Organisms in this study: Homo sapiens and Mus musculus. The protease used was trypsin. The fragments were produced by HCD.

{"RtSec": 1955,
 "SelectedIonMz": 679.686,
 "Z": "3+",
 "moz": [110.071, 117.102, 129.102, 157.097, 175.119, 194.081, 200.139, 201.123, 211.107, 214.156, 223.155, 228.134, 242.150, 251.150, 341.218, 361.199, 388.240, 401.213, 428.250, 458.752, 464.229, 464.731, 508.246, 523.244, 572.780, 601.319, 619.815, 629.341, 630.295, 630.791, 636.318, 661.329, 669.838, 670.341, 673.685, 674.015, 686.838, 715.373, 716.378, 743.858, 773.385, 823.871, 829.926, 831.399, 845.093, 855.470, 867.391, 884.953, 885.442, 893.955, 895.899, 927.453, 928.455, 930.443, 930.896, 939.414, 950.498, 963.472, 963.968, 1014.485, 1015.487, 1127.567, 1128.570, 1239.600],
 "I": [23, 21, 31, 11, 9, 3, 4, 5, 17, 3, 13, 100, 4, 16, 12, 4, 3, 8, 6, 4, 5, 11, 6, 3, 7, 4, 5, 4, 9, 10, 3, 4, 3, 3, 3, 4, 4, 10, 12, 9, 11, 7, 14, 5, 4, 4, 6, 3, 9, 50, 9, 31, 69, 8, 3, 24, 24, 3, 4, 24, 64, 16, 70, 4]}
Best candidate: HLQISQEIGDRNGELTAR
Probability: 0.90
PTMs: none
Theoretical neutral mass: 2036.0399 Da
Share of listed intensity explained: 22%
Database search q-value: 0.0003
Species: Mus musculus
Precursor neutral mass: 2036.036 Da
Residues the ladder does not order: S5-E7, I8-D10, R11-A17
Ions assigned: imm. H = 110.071; y1+ = 175.119; a2+ = 223.155; b2+ = 251.150; b3-H2O+ = 361.199; y8++ = 458.752; y11++ = 601.319; parent-H2O+++ = 673.685; parent-NH3+++ = 674.015; y14++ = 773.385; y15++ = 829.926; y16-H2O++ = 884.953; y16-NH3++ = 885.442; y16++ = 893.955; y17++ = 950.498